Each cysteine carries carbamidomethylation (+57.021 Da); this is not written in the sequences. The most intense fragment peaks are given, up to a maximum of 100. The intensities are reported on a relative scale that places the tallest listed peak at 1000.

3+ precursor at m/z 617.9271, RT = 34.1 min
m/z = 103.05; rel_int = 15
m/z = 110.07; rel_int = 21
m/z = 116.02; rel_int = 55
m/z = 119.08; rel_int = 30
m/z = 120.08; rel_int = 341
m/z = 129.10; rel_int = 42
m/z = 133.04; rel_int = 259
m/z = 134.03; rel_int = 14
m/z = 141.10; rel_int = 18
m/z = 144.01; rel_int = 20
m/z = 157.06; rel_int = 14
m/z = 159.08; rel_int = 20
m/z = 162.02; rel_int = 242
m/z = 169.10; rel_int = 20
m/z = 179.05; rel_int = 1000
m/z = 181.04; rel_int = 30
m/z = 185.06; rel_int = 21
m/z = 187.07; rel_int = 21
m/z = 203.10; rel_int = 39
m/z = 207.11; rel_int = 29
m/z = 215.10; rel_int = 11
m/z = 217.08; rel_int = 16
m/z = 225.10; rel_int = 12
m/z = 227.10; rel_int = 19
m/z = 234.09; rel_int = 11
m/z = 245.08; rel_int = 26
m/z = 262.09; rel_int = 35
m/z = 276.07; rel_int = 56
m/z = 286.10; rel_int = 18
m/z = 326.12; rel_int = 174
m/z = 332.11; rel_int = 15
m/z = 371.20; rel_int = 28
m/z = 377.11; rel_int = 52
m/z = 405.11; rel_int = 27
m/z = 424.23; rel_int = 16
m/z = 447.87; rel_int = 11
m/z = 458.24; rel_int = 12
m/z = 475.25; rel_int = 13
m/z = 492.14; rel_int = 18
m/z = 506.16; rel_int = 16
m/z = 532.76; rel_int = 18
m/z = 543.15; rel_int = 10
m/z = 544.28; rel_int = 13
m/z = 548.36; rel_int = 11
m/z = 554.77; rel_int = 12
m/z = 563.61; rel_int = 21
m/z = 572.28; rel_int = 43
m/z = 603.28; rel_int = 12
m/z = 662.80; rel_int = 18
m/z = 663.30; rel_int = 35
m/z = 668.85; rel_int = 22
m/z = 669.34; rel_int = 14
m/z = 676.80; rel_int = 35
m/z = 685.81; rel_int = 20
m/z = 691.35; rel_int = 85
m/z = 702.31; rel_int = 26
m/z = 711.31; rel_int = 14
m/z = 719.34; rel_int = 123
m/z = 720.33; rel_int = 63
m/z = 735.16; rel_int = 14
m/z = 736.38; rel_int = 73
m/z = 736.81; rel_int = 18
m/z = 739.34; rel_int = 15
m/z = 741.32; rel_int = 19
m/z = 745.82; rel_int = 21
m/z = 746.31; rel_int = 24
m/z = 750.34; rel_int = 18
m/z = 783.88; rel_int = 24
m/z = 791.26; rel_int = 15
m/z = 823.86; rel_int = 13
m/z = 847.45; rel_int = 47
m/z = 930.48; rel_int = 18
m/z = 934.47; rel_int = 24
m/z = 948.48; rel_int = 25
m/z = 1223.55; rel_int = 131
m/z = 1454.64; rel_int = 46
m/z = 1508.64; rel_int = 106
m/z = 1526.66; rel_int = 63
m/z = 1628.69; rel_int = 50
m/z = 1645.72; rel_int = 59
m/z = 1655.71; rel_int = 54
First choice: VDRSNFKTCDESSFC
ID confidence: high
Mods: only the fixed ones | Molecular formula: C75H114N22O29S2 | Precursor mass error: +1.7 ppm | Explained intensity: 66% | Backbone bonds with an ion: 11 of 14 | Protein's organism: Mus musculus | Order not fixed by the main ion series: V1-D2, T8-C9
Annotated peaks: 179.05 -> y1 +C; 326.12 -> y2 +F; 215.10 -> b2 +VD; 371.20 -> b3 +R; 458.24 -> b4 +S; 572.28 -> b5 +N; 719.34 -> b6 +F; 847.45 -> b7 +K; 424.23 -> b7++; 554.77 -> b9++ +TC; 1223.55 -> b10 +D; 676.80 -> b11++ +E; 1526.66 -> b13 +SS; 930.48 -> b8-H2O; 711.31 -> b12-H2O++; 1508.64 -> b13-H2O; 1655.71 -> b14-H2O; 544.28 -> a5; 691.35 -> a6; 217.08 -> int. ES; 234.09 -> int. TC-CO; 245.08 -> int. DE; 262.09 -> int. TC; 276.07 -> int. CD; 332.11 -> int. DES; 377.11 -> int. TCD; 405.11 -> int. CDE; 492.14 -> int. CDES; 506.16 -> int. TCDE; 120.08 -> imm(F); 133.04 -> imm(C(cam))

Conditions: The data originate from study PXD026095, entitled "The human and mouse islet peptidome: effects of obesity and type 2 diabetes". The study's record names Homo sapiens and Mus musculus. The samples were not digested with a protease. Data were collected on Q Exactive.